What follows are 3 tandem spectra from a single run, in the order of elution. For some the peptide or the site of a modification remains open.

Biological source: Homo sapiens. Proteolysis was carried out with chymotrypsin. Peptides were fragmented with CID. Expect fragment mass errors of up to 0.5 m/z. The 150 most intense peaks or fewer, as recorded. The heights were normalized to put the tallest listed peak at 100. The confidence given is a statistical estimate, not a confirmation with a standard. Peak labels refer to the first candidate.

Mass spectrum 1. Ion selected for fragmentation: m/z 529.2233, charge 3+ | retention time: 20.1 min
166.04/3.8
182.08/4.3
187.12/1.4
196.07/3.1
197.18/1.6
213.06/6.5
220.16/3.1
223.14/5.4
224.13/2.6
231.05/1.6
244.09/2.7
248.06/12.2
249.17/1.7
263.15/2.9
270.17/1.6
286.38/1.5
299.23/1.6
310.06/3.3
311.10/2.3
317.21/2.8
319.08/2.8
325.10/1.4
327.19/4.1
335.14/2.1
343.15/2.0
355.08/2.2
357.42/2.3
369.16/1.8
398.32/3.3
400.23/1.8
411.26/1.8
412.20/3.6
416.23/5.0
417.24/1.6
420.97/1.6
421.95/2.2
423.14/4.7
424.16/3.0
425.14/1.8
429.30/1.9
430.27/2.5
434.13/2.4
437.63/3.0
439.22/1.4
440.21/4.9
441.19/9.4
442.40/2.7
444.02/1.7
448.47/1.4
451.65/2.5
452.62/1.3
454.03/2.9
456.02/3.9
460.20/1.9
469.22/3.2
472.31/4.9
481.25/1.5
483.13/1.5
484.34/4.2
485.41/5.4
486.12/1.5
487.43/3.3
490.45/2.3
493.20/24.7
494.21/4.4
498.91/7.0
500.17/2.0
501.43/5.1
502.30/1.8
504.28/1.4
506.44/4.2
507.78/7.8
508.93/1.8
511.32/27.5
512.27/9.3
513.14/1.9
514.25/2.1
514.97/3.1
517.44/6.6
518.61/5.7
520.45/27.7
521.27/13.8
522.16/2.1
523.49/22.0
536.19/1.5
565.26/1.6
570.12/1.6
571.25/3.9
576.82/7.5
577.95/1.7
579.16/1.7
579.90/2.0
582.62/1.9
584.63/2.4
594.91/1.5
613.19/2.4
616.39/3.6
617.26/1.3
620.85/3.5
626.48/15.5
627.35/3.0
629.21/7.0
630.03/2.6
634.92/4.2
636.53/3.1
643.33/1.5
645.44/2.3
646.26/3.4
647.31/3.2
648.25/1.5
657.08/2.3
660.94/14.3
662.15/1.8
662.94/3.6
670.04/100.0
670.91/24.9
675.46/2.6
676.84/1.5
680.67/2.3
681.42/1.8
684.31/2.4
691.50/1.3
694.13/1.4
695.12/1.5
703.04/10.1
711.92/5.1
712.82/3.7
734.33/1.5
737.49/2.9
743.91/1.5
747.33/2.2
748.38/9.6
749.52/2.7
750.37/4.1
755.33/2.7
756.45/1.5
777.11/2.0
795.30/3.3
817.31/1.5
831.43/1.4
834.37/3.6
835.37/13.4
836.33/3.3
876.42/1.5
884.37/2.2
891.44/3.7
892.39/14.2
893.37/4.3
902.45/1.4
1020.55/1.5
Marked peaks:
y1	182.08
y2	319.08
y4	571.25
y6	755.33
y8++	511.32
y10++	626.48
y11++	670.04
b2	248.06
b3	335.14
b12++	703.04
y11-H2O++	660.94
prec-H2O+++	523.49
y6 M+1	756.45
Sequences that fit:
- SC(cam)SVMHEALHN(deam)HY: fairly confident
Intensity explained: 30%
Bonds covered: 7 of 12
Order taken from the database: S1-C2, V4-M5, H6-E7, A8-L9, H10-N11

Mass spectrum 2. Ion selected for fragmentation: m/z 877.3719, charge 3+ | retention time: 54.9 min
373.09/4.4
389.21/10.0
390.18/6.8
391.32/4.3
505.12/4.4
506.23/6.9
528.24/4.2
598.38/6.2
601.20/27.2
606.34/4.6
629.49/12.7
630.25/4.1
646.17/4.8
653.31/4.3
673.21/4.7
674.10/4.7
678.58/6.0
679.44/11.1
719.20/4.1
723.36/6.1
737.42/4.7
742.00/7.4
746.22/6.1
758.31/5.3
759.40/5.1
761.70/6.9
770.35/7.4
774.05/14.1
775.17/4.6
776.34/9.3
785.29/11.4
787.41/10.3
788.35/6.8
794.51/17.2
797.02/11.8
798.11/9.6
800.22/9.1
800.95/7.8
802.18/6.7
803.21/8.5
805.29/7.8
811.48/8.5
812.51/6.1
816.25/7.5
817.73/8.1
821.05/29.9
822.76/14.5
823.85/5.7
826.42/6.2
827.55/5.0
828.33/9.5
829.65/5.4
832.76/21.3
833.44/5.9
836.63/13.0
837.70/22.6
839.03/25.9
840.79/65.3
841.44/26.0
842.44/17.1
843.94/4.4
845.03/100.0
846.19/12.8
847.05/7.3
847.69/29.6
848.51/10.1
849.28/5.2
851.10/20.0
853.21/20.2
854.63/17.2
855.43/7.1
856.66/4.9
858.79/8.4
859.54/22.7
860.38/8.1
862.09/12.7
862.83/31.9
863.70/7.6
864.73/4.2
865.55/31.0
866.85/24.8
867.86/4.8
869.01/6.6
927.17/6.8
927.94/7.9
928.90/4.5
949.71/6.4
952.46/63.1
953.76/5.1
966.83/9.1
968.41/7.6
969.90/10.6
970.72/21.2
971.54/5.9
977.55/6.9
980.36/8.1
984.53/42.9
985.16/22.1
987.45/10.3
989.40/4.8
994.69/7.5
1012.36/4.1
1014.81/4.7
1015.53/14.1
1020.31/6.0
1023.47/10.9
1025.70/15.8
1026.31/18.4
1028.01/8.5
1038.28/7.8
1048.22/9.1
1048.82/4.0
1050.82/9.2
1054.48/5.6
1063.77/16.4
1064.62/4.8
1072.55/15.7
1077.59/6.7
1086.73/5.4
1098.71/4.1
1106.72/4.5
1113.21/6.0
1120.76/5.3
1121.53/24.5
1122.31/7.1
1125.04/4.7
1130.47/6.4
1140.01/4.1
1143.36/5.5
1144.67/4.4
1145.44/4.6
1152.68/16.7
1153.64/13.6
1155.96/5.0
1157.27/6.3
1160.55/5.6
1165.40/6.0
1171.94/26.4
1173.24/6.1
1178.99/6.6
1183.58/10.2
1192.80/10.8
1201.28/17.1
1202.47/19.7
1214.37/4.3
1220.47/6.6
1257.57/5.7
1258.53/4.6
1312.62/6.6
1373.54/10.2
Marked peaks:
y3	389.21
y5	601.20
y10	1257.57
b4	505.12
b7	776.34
b12	1373.54
b17++	1015.53
y8-H2O	984.53
b20-H3PO4++	1152.68
y10++ or b11++	629.49
y18++ or b18++	1063.77
prec-H3PO4+++	845.03
Sequences that fit:
- TKC(cam)DSSPDS(ph)AEDVRKLC(cam)PDC(cam)PL: leaning
- TKC(cam)DSS(ph)PDSAEDVRKLC(cam)PDC(cam)PL: doubtful
The doubt is over which residue is modified.

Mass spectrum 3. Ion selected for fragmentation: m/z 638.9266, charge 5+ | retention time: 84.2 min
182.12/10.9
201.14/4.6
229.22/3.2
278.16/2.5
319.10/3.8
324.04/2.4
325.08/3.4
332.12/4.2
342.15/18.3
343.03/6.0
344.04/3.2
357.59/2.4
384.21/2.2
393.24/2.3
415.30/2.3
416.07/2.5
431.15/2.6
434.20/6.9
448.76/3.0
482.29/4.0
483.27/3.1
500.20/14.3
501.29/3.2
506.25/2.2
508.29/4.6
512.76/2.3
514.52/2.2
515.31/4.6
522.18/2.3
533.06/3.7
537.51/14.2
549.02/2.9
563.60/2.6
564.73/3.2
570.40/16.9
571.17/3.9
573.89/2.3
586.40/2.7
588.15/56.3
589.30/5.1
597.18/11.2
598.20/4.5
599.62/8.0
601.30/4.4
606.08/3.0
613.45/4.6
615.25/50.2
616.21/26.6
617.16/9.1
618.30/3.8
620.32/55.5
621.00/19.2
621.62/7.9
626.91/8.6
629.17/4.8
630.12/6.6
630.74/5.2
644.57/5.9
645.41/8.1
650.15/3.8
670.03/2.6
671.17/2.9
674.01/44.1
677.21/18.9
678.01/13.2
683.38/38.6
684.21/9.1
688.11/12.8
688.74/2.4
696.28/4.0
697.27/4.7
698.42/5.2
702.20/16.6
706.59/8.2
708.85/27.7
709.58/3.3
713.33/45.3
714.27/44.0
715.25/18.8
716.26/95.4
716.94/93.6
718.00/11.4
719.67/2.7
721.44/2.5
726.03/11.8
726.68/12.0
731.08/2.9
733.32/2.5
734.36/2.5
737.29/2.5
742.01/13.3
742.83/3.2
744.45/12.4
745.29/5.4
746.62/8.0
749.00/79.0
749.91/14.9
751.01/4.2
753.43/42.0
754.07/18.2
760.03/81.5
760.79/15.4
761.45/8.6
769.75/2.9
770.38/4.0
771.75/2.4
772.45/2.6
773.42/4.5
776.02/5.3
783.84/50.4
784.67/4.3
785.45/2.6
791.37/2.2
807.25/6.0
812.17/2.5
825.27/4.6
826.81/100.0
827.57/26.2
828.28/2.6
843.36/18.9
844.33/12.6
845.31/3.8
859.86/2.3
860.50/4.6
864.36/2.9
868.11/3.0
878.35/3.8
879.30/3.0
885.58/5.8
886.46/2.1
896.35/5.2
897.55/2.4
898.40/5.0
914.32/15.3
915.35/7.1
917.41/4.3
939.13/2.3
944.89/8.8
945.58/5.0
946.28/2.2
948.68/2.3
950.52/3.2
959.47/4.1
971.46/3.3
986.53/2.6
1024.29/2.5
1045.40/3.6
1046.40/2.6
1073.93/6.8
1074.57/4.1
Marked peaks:
y1	182.12
y2	342.15
y4	500.20
y5	615.25
y6	714.27
y7	843.36
y8	914.32
y9	1045.40
b17+++	621.00
y5-H2O	597.18
y4 M+1	501.29
y5-H2O M+1	598.20
y5 M+1	616.21
y6 M+1	715.25
y7 M+1	844.33
y8 M+1	915.35
y9 M+1	1046.40
Sequences that fit:
- TQKTIDRLAGKPTHVNVSVVMAEVDGTC(cam)Y at M+1: tentative
- TQ(deam)KTIDRLAGKPTHVNVSVVMAEVDGTC(cam)Y: doubtful
- TQKTIDRLAGKPTHVN(deam)VSVVMAEVDGTC(cam)Y: doubtful